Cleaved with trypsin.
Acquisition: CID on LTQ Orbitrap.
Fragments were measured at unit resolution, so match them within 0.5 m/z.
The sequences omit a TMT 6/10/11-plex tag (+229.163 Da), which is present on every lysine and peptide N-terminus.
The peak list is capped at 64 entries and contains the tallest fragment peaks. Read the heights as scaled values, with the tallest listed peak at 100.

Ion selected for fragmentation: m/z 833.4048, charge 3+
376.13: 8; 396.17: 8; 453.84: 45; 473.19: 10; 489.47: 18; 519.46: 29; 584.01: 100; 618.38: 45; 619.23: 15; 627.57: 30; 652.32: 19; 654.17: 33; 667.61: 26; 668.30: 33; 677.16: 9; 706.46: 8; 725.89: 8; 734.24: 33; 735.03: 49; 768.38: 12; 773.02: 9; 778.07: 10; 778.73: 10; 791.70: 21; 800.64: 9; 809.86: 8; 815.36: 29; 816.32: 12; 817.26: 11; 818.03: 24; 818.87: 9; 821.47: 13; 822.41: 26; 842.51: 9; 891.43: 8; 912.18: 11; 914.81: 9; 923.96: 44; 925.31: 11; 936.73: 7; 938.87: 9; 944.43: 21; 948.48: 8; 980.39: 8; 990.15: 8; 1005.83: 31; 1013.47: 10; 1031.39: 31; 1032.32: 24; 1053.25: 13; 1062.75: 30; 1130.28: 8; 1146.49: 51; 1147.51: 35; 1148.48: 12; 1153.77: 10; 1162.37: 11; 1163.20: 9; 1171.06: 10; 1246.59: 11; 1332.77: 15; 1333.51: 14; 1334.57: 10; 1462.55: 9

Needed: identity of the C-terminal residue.
Arginine (R)

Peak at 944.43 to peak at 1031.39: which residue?
Gap of 86.96 observed, consistent with residue mass 87.03 for serine (S).

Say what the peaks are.
489.47 → y4
652.32 → y5
815.36 → y6
944.43 → y7
1031.39 → y8
1146.49 → y9
1332.77 → y11
396.17 → b5(2+)
453.84 → b6(2+)
519.46 → b7(2+)
584.01 → b8(2+)
627.57 → b9(2+)
677.16 → b10(2+)
734.24 → b11(2+)
778.07 → b12(2+)
842.51 → b13(2+)
923.96 → b14(2+)
1005.83 → b15(2+)
1062.75 → b16(2+)
1013.47 → y8-H2O
618.38 → b9-H2O(2+)
1153.77 → b18-H2O(2+)
816.32 → y6 iso1
1032.32 → y8 iso1
1147.51 → y9 iso1

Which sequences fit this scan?
PITLHDMESVDSEYYNSLR - 0.99

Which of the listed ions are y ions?
y4, y5, y6, y7, y8, y9 and y11.

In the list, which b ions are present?
b5, b6, b7, b8, b9, b10, b11, b12, b13, b14, b15 and b16.